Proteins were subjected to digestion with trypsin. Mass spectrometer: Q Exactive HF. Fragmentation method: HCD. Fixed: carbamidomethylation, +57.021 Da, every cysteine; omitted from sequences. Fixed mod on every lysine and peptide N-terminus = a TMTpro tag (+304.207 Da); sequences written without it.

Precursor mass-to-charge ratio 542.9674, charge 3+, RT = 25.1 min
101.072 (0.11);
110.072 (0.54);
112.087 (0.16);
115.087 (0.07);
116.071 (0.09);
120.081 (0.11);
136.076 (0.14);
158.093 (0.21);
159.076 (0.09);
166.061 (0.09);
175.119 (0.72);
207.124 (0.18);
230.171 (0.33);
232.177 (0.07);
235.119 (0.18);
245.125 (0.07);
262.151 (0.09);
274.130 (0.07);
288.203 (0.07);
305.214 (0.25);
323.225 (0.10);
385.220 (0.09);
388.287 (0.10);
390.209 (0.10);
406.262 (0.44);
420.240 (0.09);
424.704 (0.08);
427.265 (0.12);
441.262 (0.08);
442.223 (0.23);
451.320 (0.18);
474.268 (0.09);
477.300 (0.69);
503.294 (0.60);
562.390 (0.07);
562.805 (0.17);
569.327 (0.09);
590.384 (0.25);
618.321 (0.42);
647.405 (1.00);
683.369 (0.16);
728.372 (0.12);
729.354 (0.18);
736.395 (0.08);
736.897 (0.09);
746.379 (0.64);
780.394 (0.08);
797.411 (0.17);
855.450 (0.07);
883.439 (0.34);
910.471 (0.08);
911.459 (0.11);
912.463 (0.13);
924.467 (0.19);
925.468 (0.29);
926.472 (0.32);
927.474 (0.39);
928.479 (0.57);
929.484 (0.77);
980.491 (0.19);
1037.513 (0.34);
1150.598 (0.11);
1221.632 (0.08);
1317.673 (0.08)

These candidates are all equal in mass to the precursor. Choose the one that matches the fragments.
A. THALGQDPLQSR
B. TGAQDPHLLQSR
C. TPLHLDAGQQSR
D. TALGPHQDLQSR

Option D: TALGPHQDLQSR. Ion matches (b and y): 8 for A, 8 for B, 7 for C and 18 for D.

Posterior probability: 99%
Peaks accounted for:
imm(Q): 101.072
imm(H): 110.072
imm(R-NH3): 112.087
y1-NH3: 158.093
y1: 175.119
int. PH-CO: 207.124
int. PH: 235.119
y2-NH3: 245.125
y2: 262.151
whole tag: 305.214
y3: 390.209
b1: 406.262
b6^2+: 441.262
y7^2+: 442.223
b2: 477.300
y4: 503.294
a3: 562.390
b8^2+: 562.805
b3: 590.384
y5: 618.321
b4: 647.405
y6-H2O: 728.372
y6-NH3: 729.354
y6: 746.379
y7: 883.439
y8: 980.491
y9: 1037.513
y10: 1150.598
y11: 1221.632